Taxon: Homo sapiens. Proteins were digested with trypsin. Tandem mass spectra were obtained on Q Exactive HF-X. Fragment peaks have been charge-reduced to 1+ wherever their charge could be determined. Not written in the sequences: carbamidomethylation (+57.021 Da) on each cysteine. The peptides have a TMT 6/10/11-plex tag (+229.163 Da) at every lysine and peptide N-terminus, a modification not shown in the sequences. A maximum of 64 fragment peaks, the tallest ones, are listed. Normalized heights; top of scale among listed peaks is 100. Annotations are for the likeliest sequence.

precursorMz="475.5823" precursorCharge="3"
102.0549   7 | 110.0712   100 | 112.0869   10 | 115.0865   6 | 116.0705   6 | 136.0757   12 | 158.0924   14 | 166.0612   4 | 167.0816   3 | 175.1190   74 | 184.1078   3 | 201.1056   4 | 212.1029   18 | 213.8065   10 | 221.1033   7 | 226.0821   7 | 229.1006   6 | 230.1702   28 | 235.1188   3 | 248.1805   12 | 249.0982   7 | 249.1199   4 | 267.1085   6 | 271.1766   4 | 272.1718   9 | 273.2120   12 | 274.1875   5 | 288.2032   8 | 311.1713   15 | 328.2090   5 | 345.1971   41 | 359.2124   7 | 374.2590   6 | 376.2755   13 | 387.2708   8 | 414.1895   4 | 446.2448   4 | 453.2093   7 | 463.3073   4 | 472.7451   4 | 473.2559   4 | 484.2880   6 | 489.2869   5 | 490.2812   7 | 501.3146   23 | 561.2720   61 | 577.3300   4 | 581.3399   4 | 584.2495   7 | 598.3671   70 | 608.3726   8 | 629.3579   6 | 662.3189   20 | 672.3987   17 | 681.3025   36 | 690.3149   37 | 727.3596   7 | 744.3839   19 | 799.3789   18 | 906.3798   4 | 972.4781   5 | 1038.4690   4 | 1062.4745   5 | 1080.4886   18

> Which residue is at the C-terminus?
The residue is arginine (R).

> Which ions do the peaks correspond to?
y1 (175.1190), y2 (288.2032), y3 (387.2708), y4 (501.3146), y5 (598.3671), b1 (359.2124), b2 (446.2448), b3 (561.2720), b4 (690.3149), b5^2+ (414.1895), b7 (1038.4690), y1-17 (158.0924), y2-17 (271.1766), y4-17 (484.2880), y5-17 (581.3399), a4 (662.3189), PN-28 internal (184.1078), PN internal (212.1029), HP internal (235.1188), EH-18 internal (249.0982), EH internal (267.1085), PNV internal (311.1713), imm. E (102.0549), imm. H (110.0712), imm. R-17 (112.0869), intact tag (230.1702)

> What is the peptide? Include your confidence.
ESDEHPNVIR (99%)

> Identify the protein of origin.
Serine/threonine-protein kinase/endoribonuclease IRE1 (ERN1, O75460), residues 618 to 627.